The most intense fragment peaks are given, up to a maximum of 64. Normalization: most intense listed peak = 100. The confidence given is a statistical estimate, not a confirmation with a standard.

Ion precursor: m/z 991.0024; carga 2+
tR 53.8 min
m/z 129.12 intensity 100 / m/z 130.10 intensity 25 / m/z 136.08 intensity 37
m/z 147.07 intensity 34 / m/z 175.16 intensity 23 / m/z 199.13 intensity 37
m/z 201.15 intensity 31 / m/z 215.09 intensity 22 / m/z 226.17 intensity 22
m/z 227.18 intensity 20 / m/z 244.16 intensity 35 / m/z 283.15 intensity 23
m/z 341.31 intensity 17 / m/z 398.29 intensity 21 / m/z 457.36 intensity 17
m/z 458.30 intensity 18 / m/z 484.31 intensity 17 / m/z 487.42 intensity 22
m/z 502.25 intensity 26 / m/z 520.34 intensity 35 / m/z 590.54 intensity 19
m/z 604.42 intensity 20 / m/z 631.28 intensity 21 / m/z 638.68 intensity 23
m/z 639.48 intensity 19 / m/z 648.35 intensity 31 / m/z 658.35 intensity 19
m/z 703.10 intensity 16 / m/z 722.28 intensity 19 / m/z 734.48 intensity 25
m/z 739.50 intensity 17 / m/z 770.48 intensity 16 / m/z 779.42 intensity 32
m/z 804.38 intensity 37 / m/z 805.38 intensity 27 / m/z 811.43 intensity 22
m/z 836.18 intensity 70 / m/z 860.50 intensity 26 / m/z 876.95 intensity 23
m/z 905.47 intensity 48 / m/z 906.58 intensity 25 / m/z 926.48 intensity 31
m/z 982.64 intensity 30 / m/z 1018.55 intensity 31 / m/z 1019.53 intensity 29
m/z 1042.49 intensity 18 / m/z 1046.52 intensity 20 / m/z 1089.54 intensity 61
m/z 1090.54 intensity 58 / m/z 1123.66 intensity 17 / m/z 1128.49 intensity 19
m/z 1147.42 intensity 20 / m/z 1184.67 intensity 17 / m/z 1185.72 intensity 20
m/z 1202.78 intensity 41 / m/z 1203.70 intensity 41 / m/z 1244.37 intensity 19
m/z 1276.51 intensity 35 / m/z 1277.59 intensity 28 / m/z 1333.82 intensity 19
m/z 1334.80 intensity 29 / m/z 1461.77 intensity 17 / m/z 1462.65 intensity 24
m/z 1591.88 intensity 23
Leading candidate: FDKEQMIALTEANETLK
Posterior probability: 99%
Not ruled out: n/a
Formula: C86H141N21O30S; Mass error: +1.4 ppm; Cleavages seen: 9 of 16; From protein: Golgin subfamily A member 3 (Golga3, P55937); Residues: 937-953; Protein's organism: Mus musculus; Measured neutral mass: 1979.990 Da; Stretches of unproven order: F1-E4, E11-A12, N13-L16
Peak assignments: y1-H2O (129.12), y1 (147.07), b4-H2O (502.25), b4 (520.34), y5 (604.42), b5-NH3 (631.28), b5 (648.35), y6-NH3 or y12-H2O^2 (658.35), b6 (779.42), y7 (804.38), y8 (905.47), y8 isotope (906.58), y9 (1018.55), y10 (1089.54), y11-H2O (1184.67), y11-NH3 (1185.72), y11 (1202.78), y12 (1333.82), y13 (1461.77)

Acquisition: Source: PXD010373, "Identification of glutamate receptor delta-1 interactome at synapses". Taxon: Mus musculus. Recorded for this sample: strain: Swiss; material: brain synaptic membrane fraction; time: postnatal day 15; extract: immunoprecipitation, on-bead tryptic digest. The enzyme used for digestion was trypsin. Mass spectrometer Orbitrap Fusion Lumos, fragmentation HCD. Fragment tolerance: 0.5 m/z.